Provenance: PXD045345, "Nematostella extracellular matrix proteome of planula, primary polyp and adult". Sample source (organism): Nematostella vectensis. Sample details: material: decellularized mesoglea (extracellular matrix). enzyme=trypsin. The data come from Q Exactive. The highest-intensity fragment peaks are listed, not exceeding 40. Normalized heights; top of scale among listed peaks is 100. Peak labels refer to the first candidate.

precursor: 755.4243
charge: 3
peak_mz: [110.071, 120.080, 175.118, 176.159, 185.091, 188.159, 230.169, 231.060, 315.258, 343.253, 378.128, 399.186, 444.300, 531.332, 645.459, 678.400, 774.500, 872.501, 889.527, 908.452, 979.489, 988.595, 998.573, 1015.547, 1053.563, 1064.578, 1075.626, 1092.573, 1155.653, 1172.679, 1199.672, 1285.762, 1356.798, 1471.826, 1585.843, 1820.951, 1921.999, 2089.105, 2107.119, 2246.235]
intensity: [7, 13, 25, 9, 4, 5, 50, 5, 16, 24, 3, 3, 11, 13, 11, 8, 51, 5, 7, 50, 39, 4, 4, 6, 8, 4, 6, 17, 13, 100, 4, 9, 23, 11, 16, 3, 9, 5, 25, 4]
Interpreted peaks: 175.118 (y1), 645.459 (y3), 774.500 (y4), 889.527 (y5), 988.595 (y6), 1075.626 (y7), 1172.679 (y8), 1285.762 (y9), 1356.798 (y10), 1471.826 (y11), 1820.951 (y14), 1921.999 (y15), 343.253 (b1), 444.300 (b2), 531.332 (b3), 678.400 (b4), 908.452 (b6), 979.489 (b7), 1092.573 (b8), 872.501 (y5-NH3), 1155.653 (y8-NH3), 315.258 (a1), 1064.578 (a8), 185.091 (internal-PS), 231.060 (internal-DD), 378.128 (internal-FDD), 399.186 (internal-PSVD), 120.080 (F immonium), 230.169 (whole tag)
Assignment: (tmt)-ITSFDDALPSVDELK(tmt)R 99%
Calculated monoisotopic mass: 2263.2466 Da
Precursor mass error: +2.0 ppm
Share of listed intensity explained: 86%
From protein: VWFA domain-containing protein (NEMVEDRAFT_v1g207953, A7S7E3)
Position in protein: 3371-3386
Protein's organism: Nematostella vectensis
Observed mass: 2263.251 Da
Order not fixed by the main ion series: L14-K15